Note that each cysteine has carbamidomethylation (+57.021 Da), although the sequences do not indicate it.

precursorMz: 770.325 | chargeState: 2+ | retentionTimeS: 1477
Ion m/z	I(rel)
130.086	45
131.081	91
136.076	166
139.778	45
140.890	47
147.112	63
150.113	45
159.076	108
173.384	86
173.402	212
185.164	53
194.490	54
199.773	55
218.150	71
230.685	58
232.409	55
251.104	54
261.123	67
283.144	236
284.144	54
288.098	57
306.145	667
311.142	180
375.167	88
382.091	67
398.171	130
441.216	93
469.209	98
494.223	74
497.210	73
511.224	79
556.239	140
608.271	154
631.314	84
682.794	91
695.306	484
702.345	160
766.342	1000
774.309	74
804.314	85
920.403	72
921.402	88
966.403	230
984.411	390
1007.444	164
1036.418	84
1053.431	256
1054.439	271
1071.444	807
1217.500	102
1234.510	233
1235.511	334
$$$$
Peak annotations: 147.112 -> y1 +K, 218.150 -> y2 +A, 494.223 -> y4 +M(+15.99)E, 608.271 -> y5 +N, 695.306 -> y6 +S, 766.342 -> y7 +A, 984.411 -> y8 +W(+31.99), 1071.444 -> y9 +S, 1234.510 -> y10 +Y, 159.076 -> b2 +SA, 306.145 -> b3 +F, 469.209 -> b4 +Y, 556.239 -> b5 +S, 774.309 -> b6 +W(+31.99), 130.086 -> y1-17, 702.345 -> y7-64, 966.403 -> y8-18, 1007.444 -> y9-64, 1053.431 -> y9-18, 131.081 -> a2, 441.216 -> a4, 251.104 -> YS internal, 283.144 -> FY-28 internal, 311.142 -> FY internal, 398.171 -> FYS internal, 136.076 -> immonium Y, 1054.439 -> y9-18 isotope, 1235.511 -> y10 isotope
Best candidate: SAFYSW(+31.99)ASNM(+15.99)EAK
Assignment confidence: 90%
Molecular formula: C67H94N16O24S
Matched intensity: 79%
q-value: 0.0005
Protein match: cytochrome-c oxidase (ctaC2, A0A0D8FR91)
Residues: 254-266
Precursor neutral mass: 1538.635 Da
Stretches of unproven order: S1-A2, M10-E11

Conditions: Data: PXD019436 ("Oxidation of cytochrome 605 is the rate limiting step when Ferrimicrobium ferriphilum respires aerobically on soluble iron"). Taxon: Ferrimicrobium acidiphilum DSM 19497. Experimental condition: run type: fraction series; strain: DSM 19497; material: cells; fraction: basic reverse phase fraction 11. Protein cleavage by trypsin. The fragmentation method was HCD, and the measurements were made on Orbitrap Fusion.